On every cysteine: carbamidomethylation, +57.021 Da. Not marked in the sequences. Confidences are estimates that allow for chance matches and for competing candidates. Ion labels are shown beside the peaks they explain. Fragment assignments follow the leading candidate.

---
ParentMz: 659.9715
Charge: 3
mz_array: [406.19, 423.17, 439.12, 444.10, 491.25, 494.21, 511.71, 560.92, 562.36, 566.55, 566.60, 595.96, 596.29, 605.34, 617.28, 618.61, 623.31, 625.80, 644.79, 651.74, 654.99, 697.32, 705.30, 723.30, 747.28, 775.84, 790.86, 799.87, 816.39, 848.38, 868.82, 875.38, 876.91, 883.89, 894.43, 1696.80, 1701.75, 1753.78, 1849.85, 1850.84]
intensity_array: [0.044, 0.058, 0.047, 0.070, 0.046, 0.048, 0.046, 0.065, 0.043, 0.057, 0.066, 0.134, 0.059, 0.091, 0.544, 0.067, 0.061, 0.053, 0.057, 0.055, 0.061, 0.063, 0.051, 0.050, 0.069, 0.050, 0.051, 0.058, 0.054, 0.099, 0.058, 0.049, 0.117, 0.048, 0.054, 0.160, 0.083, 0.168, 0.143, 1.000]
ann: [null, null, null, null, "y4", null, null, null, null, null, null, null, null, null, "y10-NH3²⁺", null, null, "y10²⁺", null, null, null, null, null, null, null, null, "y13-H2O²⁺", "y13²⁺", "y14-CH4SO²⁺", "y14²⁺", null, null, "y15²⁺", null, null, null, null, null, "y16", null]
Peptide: GAPGPSTCM(+15.99)KENQLESQK
Confidence in the match: fairly confident
Modifications: oxidation on M9
Chemical formula: C79H132N24O31S2
Theoretical neutral mass: 1976.8932 Da
Error: -0.3 ppm
Bond coverage: 6 of 17
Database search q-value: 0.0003
Protein match: A-kinase anchor protein 4 (Akap4, Q60662)
Neutral mass: 1976.893 Da

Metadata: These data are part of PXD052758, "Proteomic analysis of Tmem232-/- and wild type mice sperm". The sample was sourced from Mus musculus. Conditions of this sample: material: sperm from caudal epididymis; time: 8 weeks old; multiplexed genotypes: Tmem232 knockout and wild type. Proteins were proteolysed with trypsin. Which instrument? timsTOF Pro. These are deconvoluted peaks, so an ion of higher charge, the precursor included, can appear at its 1+ m/z.